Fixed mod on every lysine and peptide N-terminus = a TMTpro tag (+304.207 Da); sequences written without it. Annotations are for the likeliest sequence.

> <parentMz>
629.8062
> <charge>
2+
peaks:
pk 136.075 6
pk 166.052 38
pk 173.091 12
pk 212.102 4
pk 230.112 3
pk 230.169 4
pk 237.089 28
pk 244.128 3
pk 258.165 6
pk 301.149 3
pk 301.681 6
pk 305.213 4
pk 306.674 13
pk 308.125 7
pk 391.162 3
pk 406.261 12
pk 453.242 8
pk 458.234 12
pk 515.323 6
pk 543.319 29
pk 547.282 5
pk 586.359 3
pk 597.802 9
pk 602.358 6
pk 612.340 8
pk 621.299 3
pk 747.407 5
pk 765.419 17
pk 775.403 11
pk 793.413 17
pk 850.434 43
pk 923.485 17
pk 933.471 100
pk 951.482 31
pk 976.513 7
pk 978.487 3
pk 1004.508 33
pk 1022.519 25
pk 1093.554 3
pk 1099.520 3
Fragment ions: immonium Y (136.075); y(1) (166.052); y(2)-64 (173.091); int. GTA-18 (212.102); int. GTA (230.112); y(2) (237.089); y(3)-64 (244.128); int. GTAA (301.149); cleaved tag (305.213); y(3) (308.125); y(4)-18 (391.162); b(1) (406.261); a(2) (515.323); b(2) (543.319); b(8)^2 (547.282); prec-64^2 (597.802); a(3) (602.358); b(3)-18 (612.340); a(4) (765.419); b(4)-18 (775.403); b(4) (793.413); b(5) (850.434); a(6) (923.485); b(6)-18 (933.471); b(6) (951.482); b(7)-18 (1004.508); b(7) (1022.519); b(8) (1093.554)
Ranking: {"THSYGTAAM[Oxidation]": 0.99}
PTMs: oxidation on M9; Formula: C47[13C]7H84N12[15N]2O18S; Monoisotopic mass: 1257.5984 Da; Intensity explained: 87%; Cleavages seen: 7 of 8; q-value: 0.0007; Protein: NADH dehydrogenase [ubiquinone] 1 alpha subcomplex subunit 11 (Ndufa11, Q9D8B4); Location: 105-113; Peptide ends: one end was not made by the enzyme; Order not fixed by the main ion series: S3-Y4

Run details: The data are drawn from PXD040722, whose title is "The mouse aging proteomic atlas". Biological source: Mus musculus. Recorded for this sample: strain: C57BL/6J; genotype: wild type; mixed in run: ages 6, 15, 24 and 30 months. The proteins were cleaved with trypsin. The measurements were made on Orbitrap Fusion Lumos.